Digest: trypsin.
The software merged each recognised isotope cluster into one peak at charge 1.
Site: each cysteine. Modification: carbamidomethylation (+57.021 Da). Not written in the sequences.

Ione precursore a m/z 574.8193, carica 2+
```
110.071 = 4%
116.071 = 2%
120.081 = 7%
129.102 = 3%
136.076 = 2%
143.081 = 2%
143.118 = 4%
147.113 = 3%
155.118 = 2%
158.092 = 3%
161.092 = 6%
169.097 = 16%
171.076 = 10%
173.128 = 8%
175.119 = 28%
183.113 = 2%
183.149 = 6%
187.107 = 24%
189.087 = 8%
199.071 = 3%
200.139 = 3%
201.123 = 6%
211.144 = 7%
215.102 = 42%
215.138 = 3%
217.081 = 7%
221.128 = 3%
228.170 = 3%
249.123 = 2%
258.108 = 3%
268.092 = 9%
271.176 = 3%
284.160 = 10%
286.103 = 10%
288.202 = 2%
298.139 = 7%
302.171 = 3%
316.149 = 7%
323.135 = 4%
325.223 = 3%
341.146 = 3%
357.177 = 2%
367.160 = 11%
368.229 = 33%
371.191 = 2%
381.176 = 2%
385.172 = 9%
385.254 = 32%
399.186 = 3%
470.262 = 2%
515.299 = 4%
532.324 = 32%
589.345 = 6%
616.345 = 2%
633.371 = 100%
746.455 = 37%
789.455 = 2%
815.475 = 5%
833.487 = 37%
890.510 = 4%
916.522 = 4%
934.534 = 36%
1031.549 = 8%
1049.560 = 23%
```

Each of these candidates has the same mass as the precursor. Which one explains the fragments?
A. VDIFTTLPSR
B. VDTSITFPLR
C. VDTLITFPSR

B, VDTSITFPLR. The b and y ion matches total 4 for A, 11 for B and 6 for C.

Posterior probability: 99%
Peak assignments: 120.08 -> immonium F | 158.09 -> y1-NH3 | 161.09 -> int TS-CO | 171.08 -> int TS-H2O | 173.13 -> int SI-CO | 175.12 -> y1 | 183.11 -> int SI-H2O | 183.15 -> int PL-CO | 187.11 -> a2 | 189.09 -> int TS | 199.07 -> int DT-H2O | 201.12 -> int SI | 211.14 -> int PL | 215.10 -> b2 | 215.14 -> int IT | 217.08 -> int DT | 221.13 -> int TF-CO | 249.12 -> int TF | 271.18 -> y2-NH3 | 284.16 -> int TSI-H2O | 288.20 -> y2 | 298.14 -> b3-H2O | 302.17 -> int TSI | 316.15 -> b3 | 368.23 -> y3-NH3 | 385.17 -> b4-H2O | 385.25 -> y3 | 515.30 -> y4-NH3 | 532.32 -> y4 | 616.35 -> y5-NH3 | 633.37 -> y5 | 746.46 -> y6 | 815.48 -> y7-H2O | 833.49 -> y7 | 916.52 -> y8-H2O | 934.53 -> y8 | 1031.55 -> y9-H2O | 1049.56 -> y9